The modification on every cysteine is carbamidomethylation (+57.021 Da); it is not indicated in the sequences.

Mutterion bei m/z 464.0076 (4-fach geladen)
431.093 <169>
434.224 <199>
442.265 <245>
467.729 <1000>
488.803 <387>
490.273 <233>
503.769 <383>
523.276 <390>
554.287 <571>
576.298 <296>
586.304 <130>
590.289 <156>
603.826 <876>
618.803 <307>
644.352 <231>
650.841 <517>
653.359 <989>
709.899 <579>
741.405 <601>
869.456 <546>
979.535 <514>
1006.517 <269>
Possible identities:
* IASYLVVTHQHSTIQR: highly likely
Formula: C82H133N25O24 | Theoretical neutral mass: 1851.9955 Da | Matched intensity: 53% | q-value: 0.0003
Marked peaks:
y11²⁺	653.359
y10²⁺	603.826
y6	741.405
y12²⁺	709.899
y9²⁺	554.287
y7	869.456
y8²⁺	503.769
y8	1006.517
y11-H2O²⁺	644.352

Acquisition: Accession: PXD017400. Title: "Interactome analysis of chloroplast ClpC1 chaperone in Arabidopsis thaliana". The sample material stems from Arabidopsis thaliana. The sample: material: rosette leaf, StrepTactin affinity eluate. The proteins were cleaved with trypsin. MS instrument: Q Exactive.